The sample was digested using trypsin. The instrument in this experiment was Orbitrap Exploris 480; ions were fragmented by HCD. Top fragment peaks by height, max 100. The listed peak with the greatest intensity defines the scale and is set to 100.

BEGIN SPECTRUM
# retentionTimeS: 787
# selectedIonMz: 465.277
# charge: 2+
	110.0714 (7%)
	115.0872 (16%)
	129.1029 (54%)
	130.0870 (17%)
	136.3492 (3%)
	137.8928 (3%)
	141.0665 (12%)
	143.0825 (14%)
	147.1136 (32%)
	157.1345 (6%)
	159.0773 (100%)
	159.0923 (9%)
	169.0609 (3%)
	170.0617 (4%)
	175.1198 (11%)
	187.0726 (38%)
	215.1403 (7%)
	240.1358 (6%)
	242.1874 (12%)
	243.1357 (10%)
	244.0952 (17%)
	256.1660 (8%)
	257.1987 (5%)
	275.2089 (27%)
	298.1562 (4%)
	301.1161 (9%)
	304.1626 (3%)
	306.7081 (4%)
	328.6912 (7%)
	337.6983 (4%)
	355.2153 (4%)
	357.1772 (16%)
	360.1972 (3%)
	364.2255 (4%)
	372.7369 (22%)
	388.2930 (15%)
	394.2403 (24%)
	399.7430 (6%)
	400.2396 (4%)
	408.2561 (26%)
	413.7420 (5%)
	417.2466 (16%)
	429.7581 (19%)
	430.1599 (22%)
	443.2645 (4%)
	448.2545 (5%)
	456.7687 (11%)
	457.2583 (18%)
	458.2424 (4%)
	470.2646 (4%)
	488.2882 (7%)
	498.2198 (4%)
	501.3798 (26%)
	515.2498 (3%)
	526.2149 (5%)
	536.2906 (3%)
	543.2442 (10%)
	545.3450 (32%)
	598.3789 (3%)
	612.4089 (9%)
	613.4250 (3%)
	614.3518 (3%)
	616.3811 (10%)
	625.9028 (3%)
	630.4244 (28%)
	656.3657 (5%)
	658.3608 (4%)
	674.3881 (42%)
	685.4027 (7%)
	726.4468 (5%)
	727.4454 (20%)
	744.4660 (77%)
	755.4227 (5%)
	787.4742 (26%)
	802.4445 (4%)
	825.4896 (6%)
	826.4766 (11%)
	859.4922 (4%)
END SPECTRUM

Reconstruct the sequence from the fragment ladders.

A neutral mass of 928.539 Da follows from the precursor at m/z 465.277 with charge 2+.

Reading from the C-terminal end, the y series starts at water plus a proton (19.018):
y1 175.1198: +156.1020 = R
y2 304.1626: +129.0428 = E
y3 417.2466: +113.0840 = L/I
y4 545.3450: +128.0984 = K
y5 674.3881: +129.0431 = E
y6 787.4742: +113.0861 = L/I
Interval from the last y ion to the full peptide (MH+): 142.07 = tentatively A + A

Stepping through the b ions from the N-terminus, beginning from a proton (1.007):
b2 143.0825: +142.0752 = tentatively A + A
b3 256.1660: +113.0835 = L/I
b? 755.4227: +499.2567 = a gap, left open
Spacing between the final b ion and MH+ minus water: 156.11 = R

So far the sequence reads [gap 142.0752]LEKLER, with masses in place of the unread parts. Leu and Ile weigh the same, so both are written L.

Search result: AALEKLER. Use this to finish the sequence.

142.0752 = AA (calculated 142.074)
Peptide mass: 928.534 Da (calculated).

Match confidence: confident
Peaks accounted for: 674.3881 (y5), 545.3450 (y4), 787.4742 (y6), 394.2403 (y6++), 429.7581 (y7++), 115.0872 (a2), 417.2466 (y3), 143.0825 (b2), 175.1198 (y1), 456.7687 (precursor-NH3++), 256.1660 (b3), 328.6912 (y5-H2O++), 755.4227 (b7), 337.6983 (y5++), 304.1626 (y2)
Probable co-eluting peptide: DANELLKK/2 at m/z 465.77, with 147.1136 (y1), 187.0726 (b2), 275.2089 (y2), 301.1161 (b3), 388.2930 (y3), 430.1599 (b4), 501.3798 (y4), 543.2442 (b5), 630.4244 (y5), 744.4660 (y6)